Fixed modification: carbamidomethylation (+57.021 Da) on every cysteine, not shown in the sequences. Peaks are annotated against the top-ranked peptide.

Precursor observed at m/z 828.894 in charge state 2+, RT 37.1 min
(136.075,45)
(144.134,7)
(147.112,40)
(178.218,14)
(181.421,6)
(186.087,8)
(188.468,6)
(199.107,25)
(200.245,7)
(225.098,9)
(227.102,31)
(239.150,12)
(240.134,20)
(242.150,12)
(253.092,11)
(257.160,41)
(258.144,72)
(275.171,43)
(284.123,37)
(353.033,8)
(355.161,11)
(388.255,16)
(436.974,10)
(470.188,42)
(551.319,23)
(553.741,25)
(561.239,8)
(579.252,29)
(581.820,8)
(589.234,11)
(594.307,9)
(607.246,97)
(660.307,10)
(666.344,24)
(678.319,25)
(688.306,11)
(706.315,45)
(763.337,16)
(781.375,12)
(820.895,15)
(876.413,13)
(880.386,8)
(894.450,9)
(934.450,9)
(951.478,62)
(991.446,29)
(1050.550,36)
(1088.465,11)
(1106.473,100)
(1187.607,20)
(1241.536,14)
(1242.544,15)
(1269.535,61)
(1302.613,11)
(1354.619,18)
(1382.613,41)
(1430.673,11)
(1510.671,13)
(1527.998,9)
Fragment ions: y1 at 147.112, y2 at 275.171, y3 at 388.255, y4 at 551.319, y5 at 666.344, y6 at 781.375, y7 at 894.450, y8 at 951.478, y9 at 1050.550, y10 at 1187.607, y10++ at 594.307, b2 at 227.102, b3 at 284.123, b4 at 355.161, b5 at 470.188, b6 at 607.246, b7 at 706.315, b8 at 763.337, b9 at 876.413, b10 at 991.446, b11 at 1106.473, b11++ at 553.741, b12 at 1269.535, b13 at 1382.613, b14 at 1510.671, y2-H2O at 257.160, y2-NH3 at 258.144, y8-NH3 at 934.450, b6-H2O at 589.234, b7-H2O at 688.306, b11-H2O at 1088.465, a2 at 199.107, a6 at 579.252, a7 at 678.319, a12 at 1241.536, a13 at 1354.619, DH-CO internal at 225.098, LQ internal at 242.150, DH internal at 253.092, immonium Y at 136.075, a12 iso1 at 1242.544
Possible peptides: {"(+26.02)-EAGADHVGLDDYLQK": 0.90}
Modifications: an acetaldehyde adduct on the N-terminus
Bond coverage: 13 of 14
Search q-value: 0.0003
From protein: Large ribosomal subunit protein uL1 (rplA, A5FIJ0)
Order taken from the database: E1-A2

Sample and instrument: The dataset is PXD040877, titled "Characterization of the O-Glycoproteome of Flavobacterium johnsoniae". The sample was taken from Flavobacterium johnsoniae UW101. The sample: strain: UW101; extract: SDS-PAGE gel bands, trypsin digest. Cleaved with trypsin. Instrument for these spectra: Orbitrap Fusion Lumos.